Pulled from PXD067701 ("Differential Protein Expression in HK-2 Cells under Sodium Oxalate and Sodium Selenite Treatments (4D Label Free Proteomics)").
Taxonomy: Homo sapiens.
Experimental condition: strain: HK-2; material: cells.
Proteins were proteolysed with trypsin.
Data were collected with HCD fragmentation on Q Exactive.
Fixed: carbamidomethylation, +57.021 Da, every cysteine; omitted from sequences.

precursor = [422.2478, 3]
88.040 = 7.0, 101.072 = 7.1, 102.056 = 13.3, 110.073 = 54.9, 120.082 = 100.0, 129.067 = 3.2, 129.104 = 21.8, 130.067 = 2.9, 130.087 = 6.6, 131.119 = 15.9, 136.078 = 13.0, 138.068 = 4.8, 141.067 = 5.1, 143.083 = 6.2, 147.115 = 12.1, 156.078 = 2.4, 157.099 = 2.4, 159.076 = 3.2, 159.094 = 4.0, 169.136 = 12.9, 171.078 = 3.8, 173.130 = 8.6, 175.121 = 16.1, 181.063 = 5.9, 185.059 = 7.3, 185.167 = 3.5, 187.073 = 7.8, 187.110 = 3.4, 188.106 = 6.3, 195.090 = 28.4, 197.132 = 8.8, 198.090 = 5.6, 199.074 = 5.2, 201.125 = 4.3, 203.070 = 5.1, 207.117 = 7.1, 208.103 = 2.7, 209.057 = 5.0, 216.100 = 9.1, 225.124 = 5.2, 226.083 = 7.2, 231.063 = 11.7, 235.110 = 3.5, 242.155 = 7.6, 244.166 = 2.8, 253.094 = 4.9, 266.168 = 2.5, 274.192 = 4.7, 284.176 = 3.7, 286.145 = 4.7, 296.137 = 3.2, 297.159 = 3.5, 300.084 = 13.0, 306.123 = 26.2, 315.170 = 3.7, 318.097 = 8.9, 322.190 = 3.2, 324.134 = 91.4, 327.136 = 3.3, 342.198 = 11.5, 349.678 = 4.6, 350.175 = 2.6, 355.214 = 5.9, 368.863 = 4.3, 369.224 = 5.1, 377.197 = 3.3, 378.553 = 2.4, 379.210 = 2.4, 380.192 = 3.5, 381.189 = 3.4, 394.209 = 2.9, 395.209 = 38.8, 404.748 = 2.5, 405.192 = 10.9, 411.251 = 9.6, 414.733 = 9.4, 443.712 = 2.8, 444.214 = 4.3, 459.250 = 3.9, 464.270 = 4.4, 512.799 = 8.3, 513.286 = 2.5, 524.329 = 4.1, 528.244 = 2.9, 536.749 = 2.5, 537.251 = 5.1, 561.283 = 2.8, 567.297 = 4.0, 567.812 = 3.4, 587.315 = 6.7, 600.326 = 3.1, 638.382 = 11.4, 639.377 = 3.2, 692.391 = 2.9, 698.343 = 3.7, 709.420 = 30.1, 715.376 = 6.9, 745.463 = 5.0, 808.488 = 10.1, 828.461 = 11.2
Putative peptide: LQNTVANLHVR
Confidence in the match: 0.95
Mods: none | Formula: C54H93N19O16 | Theoretical neutral mass: 1263.7048 Da | Matched intensity: 19% | Bonds covered: 7 of 10 | Protein's organism: Homo sapiens | Measured neutral mass: 1263.722 Da | Termini: one end was not made by the enzyme
Assignments: 175.12 -> y1 | 274.19 -> y2 | 411.25 -> y3 | 638.38 -> y5 | 709.42 -> y6 | 355.21 -> y6 2+ | 808.49 -> y7 | 404.75 -> y7 2+ | 242.16 -> b2 | 692.39 -> y6-NH3 | 567.81 -> y10-NH3 2+ | 225.12 -> b2-NH3 | 101.07 -> Imm-Q | 110.07 -> Imm-H